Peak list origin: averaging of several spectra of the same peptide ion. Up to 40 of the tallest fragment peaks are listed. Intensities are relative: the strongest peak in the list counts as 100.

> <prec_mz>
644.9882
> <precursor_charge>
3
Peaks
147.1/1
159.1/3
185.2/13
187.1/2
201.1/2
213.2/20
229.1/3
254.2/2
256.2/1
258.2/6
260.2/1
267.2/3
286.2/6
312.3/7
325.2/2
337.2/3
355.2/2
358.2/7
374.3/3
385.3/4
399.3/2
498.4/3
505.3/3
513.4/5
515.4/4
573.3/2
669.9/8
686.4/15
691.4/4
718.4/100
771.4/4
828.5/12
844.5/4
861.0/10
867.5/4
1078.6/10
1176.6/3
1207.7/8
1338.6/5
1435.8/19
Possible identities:
#1 VLVWPMEYSHWMNIK (0.99)
Modifications: none | Formula: C92H133N21O21S2 | Monoisotopic mass: 1931.9426 Da | Protein: UDP-glucuronosyltransferase 2B15 (Ugt2b15, P36511) | Location: 26-40 | Order not fixed by the main ion series: V1-L2, Y8-S9
Explained peaks:
- 718.4: y11²⁺
- 213.2: b2
- 1435.8: y11
- 185.2: a2
- 828.5: y6
- 861.0: y13²⁺
- 1078.6: y8
- 669.9: y10²⁺
- 1207.7: y9
- 312.3: b3
- 1338.6: y10
- 771.4: b12-H2O²⁺
- 691.4: y5
- 159.1: imm. W
- 505.3: y4
- 498.4: b4
- 374.3: y3
- 260.2: y2
- 147.1: y1

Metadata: Species of origin: Rattus norvegicus. For these spectra the fragmentation method was CID. Fragment m/z values are accurate only to about 0.5.